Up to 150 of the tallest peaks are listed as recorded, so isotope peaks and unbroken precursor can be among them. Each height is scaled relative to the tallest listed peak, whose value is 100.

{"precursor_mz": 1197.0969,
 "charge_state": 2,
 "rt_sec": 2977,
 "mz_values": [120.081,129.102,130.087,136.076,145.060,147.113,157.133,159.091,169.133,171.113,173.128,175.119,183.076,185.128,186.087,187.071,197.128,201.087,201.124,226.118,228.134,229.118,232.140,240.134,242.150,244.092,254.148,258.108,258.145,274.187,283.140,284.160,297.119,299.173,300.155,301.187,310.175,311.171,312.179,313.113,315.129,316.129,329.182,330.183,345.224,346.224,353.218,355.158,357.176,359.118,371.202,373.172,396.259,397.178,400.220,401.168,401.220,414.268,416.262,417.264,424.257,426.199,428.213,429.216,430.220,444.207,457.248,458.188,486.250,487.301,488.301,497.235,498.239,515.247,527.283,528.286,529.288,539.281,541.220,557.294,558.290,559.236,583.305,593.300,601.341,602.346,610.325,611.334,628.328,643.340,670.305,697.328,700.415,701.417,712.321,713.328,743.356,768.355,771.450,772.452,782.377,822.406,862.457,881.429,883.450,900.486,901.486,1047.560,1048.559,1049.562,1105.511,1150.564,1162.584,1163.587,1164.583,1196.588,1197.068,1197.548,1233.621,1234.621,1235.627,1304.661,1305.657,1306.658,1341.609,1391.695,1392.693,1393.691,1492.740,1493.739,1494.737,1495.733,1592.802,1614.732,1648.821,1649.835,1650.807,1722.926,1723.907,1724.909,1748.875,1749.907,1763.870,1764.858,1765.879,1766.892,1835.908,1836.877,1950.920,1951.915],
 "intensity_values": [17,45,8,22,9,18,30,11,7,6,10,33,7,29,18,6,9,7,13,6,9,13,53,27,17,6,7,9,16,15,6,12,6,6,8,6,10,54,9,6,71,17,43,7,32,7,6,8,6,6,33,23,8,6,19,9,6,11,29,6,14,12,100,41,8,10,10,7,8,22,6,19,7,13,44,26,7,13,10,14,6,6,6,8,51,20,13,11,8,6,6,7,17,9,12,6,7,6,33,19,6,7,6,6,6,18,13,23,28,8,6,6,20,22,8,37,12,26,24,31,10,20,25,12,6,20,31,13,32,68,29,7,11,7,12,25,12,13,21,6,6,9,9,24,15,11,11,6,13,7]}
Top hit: no reliable match
Observed mass: 2392.179 Da

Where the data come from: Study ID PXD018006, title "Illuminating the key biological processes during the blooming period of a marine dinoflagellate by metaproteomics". Sample species: Prorocentrum donghaiense. Recorded for this sample: material: cells (field phytoplankton); setting: coastal sea, dinoflagellate bloom area; extract: tryptic peptides, high-pH reversed-phase fraction. Protease for the digest: trypsin. Note that the data were acquired on Q Exactive HF with HCD fragmentation.